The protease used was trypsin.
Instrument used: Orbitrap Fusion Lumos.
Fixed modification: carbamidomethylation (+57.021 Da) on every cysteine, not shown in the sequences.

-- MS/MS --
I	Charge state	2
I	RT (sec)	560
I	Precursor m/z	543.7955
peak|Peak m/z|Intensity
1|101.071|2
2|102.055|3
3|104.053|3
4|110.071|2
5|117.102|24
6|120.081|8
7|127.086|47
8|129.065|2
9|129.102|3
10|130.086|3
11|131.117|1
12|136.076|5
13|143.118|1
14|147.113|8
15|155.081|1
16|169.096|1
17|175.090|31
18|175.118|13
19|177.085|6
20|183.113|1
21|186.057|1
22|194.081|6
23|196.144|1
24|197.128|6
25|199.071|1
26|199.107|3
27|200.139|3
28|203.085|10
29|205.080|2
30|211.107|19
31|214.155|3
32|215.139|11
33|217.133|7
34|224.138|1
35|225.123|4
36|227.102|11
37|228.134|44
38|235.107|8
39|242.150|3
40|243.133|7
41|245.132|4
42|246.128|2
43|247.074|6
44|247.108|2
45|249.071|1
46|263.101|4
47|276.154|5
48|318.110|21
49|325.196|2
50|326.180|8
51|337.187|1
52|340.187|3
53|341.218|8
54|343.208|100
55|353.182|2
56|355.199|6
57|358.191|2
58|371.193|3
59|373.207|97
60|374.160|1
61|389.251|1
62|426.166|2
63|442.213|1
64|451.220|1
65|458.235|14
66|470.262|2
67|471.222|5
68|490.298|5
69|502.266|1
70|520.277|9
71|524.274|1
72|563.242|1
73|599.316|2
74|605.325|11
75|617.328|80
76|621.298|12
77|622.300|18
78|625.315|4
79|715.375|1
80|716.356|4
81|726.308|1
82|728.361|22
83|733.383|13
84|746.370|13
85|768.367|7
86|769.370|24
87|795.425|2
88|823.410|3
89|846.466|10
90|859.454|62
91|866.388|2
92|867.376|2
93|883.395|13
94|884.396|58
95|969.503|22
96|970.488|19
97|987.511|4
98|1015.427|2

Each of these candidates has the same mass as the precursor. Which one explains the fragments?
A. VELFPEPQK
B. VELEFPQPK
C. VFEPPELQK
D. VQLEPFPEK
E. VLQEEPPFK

D, i.e. VQLEPFPEK.

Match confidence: firm, 99%
Fragment assignments: 147.113 -> y1 | 276.154 -> y2 | 373.207 -> y3 | 520.277 -> y4 | 617.328 -> y5 | 746.370 -> y6 | 859.454 -> y7 | 987.511 -> y8 | 228.134 -> b2 | 341.218 -> b3 | 470.262 -> b4 | 129.102 -> y1-H2O | 130.086 -> y1-NH3 | 355.199 -> y3-H2O | 502.266 -> y4-H2O | 599.316 -> y5-H2O | 728.361 -> y6-H2O | 969.503 -> y8-H2O | 970.488 -> y8-NH3 | 211.107 -> b2-NH3 | 200.139 -> a2 | 199.107 -> int. EP-CO | 214.155 -> int. QL-CO | 215.139 -> int. LE-CO | 225.123 -> int. LE-H2O | 227.102 -> int. EP | 242.150 -> int. QL | 243.133 -> int. LE | 340.187 -> int. LEP | 353.182 -> int. QLE-H2O | 371.193 -> int. QLE | 471.222 -> int. EPFP | 101.071 -> imm Q | 102.055 -> imm E | 120.081 -> imm F